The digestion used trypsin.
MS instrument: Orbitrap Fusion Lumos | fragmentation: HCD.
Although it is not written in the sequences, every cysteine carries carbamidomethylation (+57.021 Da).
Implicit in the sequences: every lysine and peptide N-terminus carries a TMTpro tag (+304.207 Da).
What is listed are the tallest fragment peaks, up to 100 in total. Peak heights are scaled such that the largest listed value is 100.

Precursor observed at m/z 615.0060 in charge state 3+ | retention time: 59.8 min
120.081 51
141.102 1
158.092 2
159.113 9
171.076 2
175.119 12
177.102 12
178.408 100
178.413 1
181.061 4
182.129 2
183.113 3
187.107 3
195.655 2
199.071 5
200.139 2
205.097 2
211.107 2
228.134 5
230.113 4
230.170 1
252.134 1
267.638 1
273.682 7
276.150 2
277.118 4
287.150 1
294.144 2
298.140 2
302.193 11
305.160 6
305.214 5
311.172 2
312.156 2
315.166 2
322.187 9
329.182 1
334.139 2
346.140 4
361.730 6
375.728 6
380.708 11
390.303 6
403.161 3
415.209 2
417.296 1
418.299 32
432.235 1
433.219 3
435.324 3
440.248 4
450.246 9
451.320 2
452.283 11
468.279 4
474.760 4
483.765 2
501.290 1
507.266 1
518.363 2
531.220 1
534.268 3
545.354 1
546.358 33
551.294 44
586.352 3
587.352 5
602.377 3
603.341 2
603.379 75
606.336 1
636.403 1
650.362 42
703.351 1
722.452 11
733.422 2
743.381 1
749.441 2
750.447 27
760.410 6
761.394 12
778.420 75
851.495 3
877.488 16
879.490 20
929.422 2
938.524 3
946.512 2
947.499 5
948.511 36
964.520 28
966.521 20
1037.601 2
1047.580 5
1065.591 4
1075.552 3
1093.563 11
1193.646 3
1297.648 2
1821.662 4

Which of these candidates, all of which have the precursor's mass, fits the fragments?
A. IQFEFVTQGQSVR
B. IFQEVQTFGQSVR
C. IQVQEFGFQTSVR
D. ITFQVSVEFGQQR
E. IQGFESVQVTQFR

IQGFESVQVTQFR, option E.

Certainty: 99%
Assignments:
m/z 120.081: immonium F
m/z 158.092: y1-NH3
m/z 159.113: SV-CO internal
m/z 175.119: y1
m/z 177.102: GF-CO internal
m/z 187.107: SV internal
m/z 200.139: VQ-CO internal
m/z 205.097: GF internal
m/z 228.134: VQ internal
m/z 230.113: TQ internal
m/z 267.638: y4-NH3^2+
m/z 276.150: y4^2+
m/z 277.118: FE internal
m/z 305.160: y2-NH3
m/z 305.214: intact tag
m/z 311.172: QVT-H2O internal
m/z 315.166: SVQ internal
m/z 322.187: y2
m/z 329.182: QVT internal
m/z 334.139: GFE internal
m/z 380.708: y6-H2O^2+
m/z 390.303: a1
m/z 418.299: b1
m/z 432.235: y3-H2O
m/z 433.219: y3-NH3
m/z 450.246: y3
m/z 518.363: a2
m/z 534.268: y4-NH3
m/z 546.358: b2
m/z 551.294: y4
m/z 586.352: b3-NH3
m/z 603.379: b3
m/z 650.362: y5
m/z 722.452: a4
m/z 733.422: b4-NH3
m/z 750.447: b4
m/z 760.410: y6-H2O
m/z 761.394: y6-NH3
m/z 778.420: y6
m/z 851.495: a5
m/z 877.488: y7
m/z 879.490: b5
m/z 938.524: a6
m/z 946.512: y8-H2O
m/z 947.499: y8-NH3
m/z 948.511: b6-H2O
m/z 964.520: y8
m/z 966.521: b6
m/z 1037.601: a7
m/z 1047.580: b7-H2O
m/z 1065.591: b7
m/z 1075.552: y9-H2O
m/z 1093.563: y9
m/z 1193.646: b8
m/z 1297.648: y11